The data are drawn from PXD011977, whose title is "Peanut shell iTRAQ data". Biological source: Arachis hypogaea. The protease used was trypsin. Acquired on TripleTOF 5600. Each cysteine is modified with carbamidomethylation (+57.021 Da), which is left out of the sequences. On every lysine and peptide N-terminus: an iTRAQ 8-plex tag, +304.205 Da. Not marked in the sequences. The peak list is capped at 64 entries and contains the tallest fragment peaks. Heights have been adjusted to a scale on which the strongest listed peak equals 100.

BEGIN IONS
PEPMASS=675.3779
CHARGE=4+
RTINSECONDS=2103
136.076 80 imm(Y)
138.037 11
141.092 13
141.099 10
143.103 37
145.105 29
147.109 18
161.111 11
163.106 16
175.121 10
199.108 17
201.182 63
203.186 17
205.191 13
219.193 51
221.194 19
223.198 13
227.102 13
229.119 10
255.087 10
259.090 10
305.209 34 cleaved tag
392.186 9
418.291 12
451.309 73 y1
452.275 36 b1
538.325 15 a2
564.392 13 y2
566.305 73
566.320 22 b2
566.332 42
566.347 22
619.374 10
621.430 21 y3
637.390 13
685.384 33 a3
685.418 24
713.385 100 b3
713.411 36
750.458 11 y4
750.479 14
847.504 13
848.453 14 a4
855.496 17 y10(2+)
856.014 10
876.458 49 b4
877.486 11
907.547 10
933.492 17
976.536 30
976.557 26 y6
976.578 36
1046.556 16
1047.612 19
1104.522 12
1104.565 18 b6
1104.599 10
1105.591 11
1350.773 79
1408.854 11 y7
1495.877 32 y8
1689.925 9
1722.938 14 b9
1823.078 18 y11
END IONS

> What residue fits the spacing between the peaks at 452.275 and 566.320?
Gap: 114.045 | Match: asparagine (N) | Residue mass: 114.043

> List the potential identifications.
{"FNFYLDVSKPEEGLK": "99%"}

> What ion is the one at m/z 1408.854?
m/z 1408.854 corresponds to y7, i.e. the last 7 residues (KPEEGLK), charge 1+.

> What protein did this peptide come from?
Prolyl endopeptidase (Ahy_B09g099617, A0A444XV98), residues 330 to 344 (not unique: other genes encoding it, 2).

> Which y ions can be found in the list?
y1, y2, y3, y4, y6, y7, y8, y10 and y11.

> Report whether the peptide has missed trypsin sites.
No missed sites.